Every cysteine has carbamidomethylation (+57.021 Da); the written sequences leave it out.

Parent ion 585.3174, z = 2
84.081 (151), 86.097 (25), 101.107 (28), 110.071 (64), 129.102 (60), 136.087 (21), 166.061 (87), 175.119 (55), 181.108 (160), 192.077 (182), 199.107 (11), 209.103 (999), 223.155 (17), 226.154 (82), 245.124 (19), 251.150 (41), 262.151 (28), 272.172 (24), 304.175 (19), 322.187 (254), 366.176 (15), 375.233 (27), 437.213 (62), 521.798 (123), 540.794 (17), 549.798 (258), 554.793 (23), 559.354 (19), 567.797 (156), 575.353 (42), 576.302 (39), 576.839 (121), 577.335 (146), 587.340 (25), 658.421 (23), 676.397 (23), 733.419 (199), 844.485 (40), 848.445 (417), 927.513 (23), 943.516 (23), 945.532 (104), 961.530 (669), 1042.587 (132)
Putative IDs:
- AHLDGTTVLSR	99%
Modifications: none
Calculated mass: 1168.6200 Da
Residues the ladder does not order: T7-V8
Fragment annotation:
- 86.097: imm(L/I)
- 110.071: imm(H)
- 175.119: y1
- 181.108: a2
- 209.103: b2
- 223.155: HL-CO internal
- 245.124: y2-NH3
- 251.150: HL internal
- 262.151: y2
- 304.175: b3-H2O
- 322.187: b3
- 366.176: HLD internal
- 375.233: y3
- 437.213: b4
- 540.794: y10-H2O++
- 549.798: y10++
- 575.353: y5
- 676.397: y6
- 733.419: y7
- 848.445: y8
- 943.516: y9-H2O
- 961.530: y9

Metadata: Sample source (organism): Synechocystis sp. PCC 6803 substr. GT-S. Sample conditions: treatment: BS3 chemical cross-linking. Digested with trypsin. Tandem mass spectra were obtained on Q Exactive HF.